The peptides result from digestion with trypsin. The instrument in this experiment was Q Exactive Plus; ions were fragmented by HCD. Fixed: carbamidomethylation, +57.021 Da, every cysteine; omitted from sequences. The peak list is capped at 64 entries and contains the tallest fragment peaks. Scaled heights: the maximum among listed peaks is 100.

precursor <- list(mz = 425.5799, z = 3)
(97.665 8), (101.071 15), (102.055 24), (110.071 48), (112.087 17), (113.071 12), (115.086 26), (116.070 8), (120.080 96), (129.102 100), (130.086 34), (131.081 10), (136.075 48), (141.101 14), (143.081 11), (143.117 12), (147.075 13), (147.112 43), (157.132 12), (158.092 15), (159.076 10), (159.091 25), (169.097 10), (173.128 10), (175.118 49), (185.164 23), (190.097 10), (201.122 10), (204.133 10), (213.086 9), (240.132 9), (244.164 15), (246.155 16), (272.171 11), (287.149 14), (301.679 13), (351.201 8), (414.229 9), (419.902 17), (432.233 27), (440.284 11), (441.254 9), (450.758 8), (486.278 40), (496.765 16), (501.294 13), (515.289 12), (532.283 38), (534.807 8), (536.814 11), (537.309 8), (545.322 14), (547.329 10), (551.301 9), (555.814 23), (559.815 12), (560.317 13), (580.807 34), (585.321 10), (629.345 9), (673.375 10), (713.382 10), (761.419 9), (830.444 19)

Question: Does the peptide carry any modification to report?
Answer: No, none.

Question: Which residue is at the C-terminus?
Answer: The residue is arginine (R).

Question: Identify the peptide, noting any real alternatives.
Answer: FRAARQLWAR
Probability: 0.99
Other possibilities: none found

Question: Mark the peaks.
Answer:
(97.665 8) [unassigned], (101.071 15) [Imm-Q], (102.055 24) [unassigned], (110.071 48) [unassigned], (112.087 17) [Imm-R-NH3], (113.071 12) [unassigned], (115.086 26) [unassigned], (116.070 8) [unassigned], (120.080 96) [Imm-F], (129.102 100) [unassigned], (130.086 34) [unassigned], (131.081 10) [unassigned], (136.075 48) [unassigned], (141.101 14) [unassigned], (143.081 11) [unassigned], (143.117 12) [unassigned], (147.075 13) [unassigned], (147.112 43) [unassigned], (157.132 12) [unassigned], (158.092 15) [y1-NH3], (159.076 10) [unassigned], (159.091 25) [Imm-W], (169.097 10) [unassigned], (173.128 10) [unassigned], (175.118 49) [y1], (185.164 23) [unassigned], (190.097 10) [unassigned], (201.122 10) [unassigned], (204.133 10) [unassigned], (213.086 9) [unassigned], (240.132 9) [unassigned], (244.164 15) [unassigned], (246.155 16) [y2], (272.171 11) [unassigned], (287.149 14) [b2-NH3], (301.679 13) [b5(2+)], (351.201 8) [unassigned], (414.229 9) [unassigned], (419.902 17) [precursor-NH3(3+)], (432.233 27) [y3], (440.284 11) [unassigned], (441.254 9) [unassigned], (450.758 8) [y7(2+)], (486.278 40) [y8(2+)], (496.765 16) [unassigned], (501.294 13) [unassigned], (515.289 12) [b8(2+)], (532.283 38) [unassigned], (534.807 8) [unassigned], (536.814 11) [unassigned], (537.309 8) [unassigned], (545.322 14) [y4], (547.329 10) [unassigned], (551.301 9) [unassigned], (555.814 23) [y9-NH3(2+)], (559.815 12) [unassigned], (560.317 13) [unassigned], (580.807 34) [unassigned], (585.321 10) [b5-NH3], (629.345 9) [unassigned], (673.375 10) [y5], (713.382 10) [b6-NH3], (761.419 9) [unassigned], (830.444 19) [unassigned]